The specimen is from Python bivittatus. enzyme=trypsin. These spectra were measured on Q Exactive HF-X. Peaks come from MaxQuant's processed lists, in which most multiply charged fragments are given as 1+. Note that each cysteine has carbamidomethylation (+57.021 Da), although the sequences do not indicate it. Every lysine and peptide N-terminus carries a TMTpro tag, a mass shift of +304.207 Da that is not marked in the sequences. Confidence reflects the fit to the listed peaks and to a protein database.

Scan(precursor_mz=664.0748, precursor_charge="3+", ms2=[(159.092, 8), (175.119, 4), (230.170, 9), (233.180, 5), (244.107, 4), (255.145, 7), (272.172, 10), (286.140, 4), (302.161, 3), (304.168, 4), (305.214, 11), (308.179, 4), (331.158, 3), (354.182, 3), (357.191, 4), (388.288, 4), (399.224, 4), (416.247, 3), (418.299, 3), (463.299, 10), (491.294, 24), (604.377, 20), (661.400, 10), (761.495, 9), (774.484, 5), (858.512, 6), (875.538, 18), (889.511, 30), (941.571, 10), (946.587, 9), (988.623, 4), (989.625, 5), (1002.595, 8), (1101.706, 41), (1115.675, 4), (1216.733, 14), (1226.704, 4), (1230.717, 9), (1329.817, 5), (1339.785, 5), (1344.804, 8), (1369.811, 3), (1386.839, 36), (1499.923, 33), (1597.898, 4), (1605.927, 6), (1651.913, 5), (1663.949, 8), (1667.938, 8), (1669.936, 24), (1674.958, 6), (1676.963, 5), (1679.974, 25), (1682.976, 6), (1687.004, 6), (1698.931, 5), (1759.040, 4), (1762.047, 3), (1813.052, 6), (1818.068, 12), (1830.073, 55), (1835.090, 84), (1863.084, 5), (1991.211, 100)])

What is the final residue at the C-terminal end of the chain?
Arginine, i.e. R.

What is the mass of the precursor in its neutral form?
A neutral mass of 1989.203 Da follows from (m/z − 1.00728) × 3.

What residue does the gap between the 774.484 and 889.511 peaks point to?
A gap of 115.027 fits aspartate (D), residue mass 115.027.

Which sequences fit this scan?
WIGLDLINGKPR
Certainty: confident

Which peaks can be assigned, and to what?
- 175.119: y1
- 272.172: y2
- 761.495: y4
- 875.538: y5
- 988.623: y6
- 1101.706: y7
- 1216.733: y8
- 1329.817: y9
- 1386.839: y10
- 1499.923: y11
- 491.294: b1
- 604.377: b2
- 661.400: b3
- 774.484: b4
- 889.511: b5
- 1002.595: b6
- 1115.675: b7
- 255.145: y2-NH3
- 858.512: y5-NH3
- 1369.811: y10-NH3
- 463.299: a1
- 286.140: internal GLD
- 399.224: internal IGLD
- 159.092: Imm-W
- 305.214: tag ion
- 989.625: y6 M+1

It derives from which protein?
T-complex protein 1 subunit alpha (TCP1, A0A9F2R870), residues 487 to 498.